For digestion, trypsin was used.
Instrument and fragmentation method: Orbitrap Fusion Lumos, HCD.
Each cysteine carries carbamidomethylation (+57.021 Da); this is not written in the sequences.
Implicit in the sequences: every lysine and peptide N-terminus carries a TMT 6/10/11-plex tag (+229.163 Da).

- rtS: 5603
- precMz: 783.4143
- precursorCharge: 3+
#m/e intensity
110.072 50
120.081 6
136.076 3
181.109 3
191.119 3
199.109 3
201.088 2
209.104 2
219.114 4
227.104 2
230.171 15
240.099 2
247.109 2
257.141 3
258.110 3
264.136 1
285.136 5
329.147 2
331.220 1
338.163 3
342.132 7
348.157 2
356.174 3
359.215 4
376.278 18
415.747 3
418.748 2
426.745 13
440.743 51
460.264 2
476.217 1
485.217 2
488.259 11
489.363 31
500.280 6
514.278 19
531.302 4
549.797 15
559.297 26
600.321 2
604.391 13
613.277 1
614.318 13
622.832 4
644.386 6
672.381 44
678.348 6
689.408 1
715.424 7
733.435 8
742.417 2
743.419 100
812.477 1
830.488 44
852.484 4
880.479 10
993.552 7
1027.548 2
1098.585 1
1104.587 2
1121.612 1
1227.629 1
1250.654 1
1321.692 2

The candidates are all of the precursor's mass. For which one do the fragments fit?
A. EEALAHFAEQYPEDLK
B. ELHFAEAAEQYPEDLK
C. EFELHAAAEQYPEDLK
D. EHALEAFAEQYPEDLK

A

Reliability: very high, 99%
Ion assignments: 110.072 imm(H); 120.081 imm(F); 136.076 imm(Y); 181.109 internal-AH-CO; 191.119 internal-FA-CO; 199.109 internal-PE-CO; 201.088 internal-EA; 209.104 internal-AH; 219.114 internal-FA; 227.104 internal-PE; 230.171 tag ion; 240.099 internal-EQ-H2O; 257.141 internal-HF-CO; 258.110 internal-EQ; 285.136 internal-HF; 329.147 internal-AEQ; 331.220 a1; 342.132 internal-PED; 348.157 internal-FAE; 356.174 internal-AHF; 359.215 b1; 376.278 y1; 415.747 y5++; 440.743 b6++; 460.264 a2; 476.217 internal-FAEQ; 485.217 internal-HFAE; 488.259 b2; 489.363 y2; 514.278 b7++; 531.302 a3; 549.797 b8++; 559.297 b3; 604.391 y3; 614.318 b9++; 644.386 a4; 672.381 b4; 678.348 b10++; 715.424 y4-H2O; 733.435 y4; 743.419 b5; 812.477 y5-H2O; 830.488 y5; 852.484 a6; 880.479 b6; 993.552 y6; 1027.548 b7; 1098.585 b8; 1104.587 y7-NH3; 1121.612 y7; 1227.629 b9; 1250.654 y8; 1321.692 y9